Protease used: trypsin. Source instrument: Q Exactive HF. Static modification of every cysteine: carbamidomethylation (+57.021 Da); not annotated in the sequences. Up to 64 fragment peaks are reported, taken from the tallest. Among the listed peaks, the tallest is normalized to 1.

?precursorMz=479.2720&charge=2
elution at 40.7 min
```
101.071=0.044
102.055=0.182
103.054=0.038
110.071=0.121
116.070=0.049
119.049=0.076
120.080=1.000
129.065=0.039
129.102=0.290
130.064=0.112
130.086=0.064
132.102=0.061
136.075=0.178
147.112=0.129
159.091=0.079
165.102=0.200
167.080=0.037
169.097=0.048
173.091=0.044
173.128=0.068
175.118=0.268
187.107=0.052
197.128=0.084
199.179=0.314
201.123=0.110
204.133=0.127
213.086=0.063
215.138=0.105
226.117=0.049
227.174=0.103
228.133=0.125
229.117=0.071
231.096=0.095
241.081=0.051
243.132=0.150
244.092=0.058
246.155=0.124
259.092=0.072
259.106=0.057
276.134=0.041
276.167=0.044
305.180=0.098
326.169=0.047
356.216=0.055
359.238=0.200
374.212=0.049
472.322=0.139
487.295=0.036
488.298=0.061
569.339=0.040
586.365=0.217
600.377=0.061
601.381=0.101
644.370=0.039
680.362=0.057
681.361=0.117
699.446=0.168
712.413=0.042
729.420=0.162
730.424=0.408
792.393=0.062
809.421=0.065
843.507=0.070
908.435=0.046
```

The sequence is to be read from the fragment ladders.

Neutral mass 956.529 Da (precursor m/z 479.2720, 2+).

The y ladder begins at 19.018 (water plus a proton) and is read from the C-terminus:
y1 175.118: +156.100 = R
y2 246.155: +71.037 = A
y3 359.238: +113.083 = L/I
y4 472.322: +113.084 = L/I
y5 586.365: +114.043 = N
y6 699.446: +113.081 = L/I
Difference between MH+ and the last y ion: 258.09 = possibly E + E

Result: <258.09>LNLLAR, incomplete where a mass is shown. Leu and Ile weigh the same, so both are written L.

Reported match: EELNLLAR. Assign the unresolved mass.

EE accounts for the 258.09 gap (calc. 258.085).
Whole peptide: calculated 956.529 Da, measured 956.529.

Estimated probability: 99%
Annotation: 102.055 is a1 | 175.118 is y1 | 231.096 is a2 | 241.081 is b2-H2O | 246.155 is y2 | 259.092 is b2 | 359.238 is y3 | 472.322 is y4 | 569.339 is y5-NH3 | 586.365 is y5 | 699.446 is y6
Likely also present: LIEIIAQR, 2+, precursor 478.30. Ions: 227.174 is b2 | 356.216 is b3 | 374.212 is y3 | 487.295 is y4 | 600.377 is y5 | 729.420 is y6